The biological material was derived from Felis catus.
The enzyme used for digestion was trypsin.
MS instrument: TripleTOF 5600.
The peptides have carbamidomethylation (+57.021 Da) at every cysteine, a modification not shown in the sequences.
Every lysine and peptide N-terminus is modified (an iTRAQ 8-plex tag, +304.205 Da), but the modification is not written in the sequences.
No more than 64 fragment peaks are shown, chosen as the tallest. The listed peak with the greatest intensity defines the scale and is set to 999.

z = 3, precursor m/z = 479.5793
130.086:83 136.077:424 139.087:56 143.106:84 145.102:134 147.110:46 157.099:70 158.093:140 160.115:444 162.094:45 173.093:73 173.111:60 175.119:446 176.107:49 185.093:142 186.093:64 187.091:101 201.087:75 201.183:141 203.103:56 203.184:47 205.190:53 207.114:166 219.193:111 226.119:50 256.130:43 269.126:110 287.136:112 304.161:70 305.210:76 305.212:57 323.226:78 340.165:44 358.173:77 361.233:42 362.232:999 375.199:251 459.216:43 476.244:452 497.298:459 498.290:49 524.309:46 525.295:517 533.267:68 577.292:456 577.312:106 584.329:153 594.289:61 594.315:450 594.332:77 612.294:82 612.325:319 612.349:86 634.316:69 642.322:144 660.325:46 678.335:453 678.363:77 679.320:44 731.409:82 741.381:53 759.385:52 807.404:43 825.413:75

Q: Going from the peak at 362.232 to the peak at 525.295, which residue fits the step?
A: The residue matching the gap of 163.063 is tyrosine (Y), residue mass 163.063.

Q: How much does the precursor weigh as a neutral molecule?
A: 1435.716 Da, the result of (m/z minus 1.00728) times 3.

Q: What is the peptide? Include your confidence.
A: GYSFTTTAER, 0.99

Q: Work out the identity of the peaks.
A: 175.119 is y1 | 304.161 is y2 | 375.199 is y3 | 476.244 is y4 | 577.292 is y5 | 678.335 is y6 | 825.413 is y7 | 362.232 is b1 | 525.295 is b2 | 612.325 is b3 | 759.385 is b4 | 158.093 is y1-NH3 | 287.136 is y2-NH3 | 358.173 is y3-NH3 | 459.216 is y4-NH3 | 660.325 is y6-H2O | 807.404 is y7-H2O | 594.315 is b3-H2O | 741.381 is b4-H2O | 497.298 is a2 | 584.329 is a3 | 185.093 is int. TT-H2O | 201.087 is int. AE | 203.103 is int. TT | 136.077 is imm(Y) | 305.212 is whole tag

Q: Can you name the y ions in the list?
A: y1, y2, y3, y4, y5, y6 and y7.

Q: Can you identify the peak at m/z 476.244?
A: At m/z 476.244 the ion is y4, which denotes the last 4 residues (TAER), charge 1+.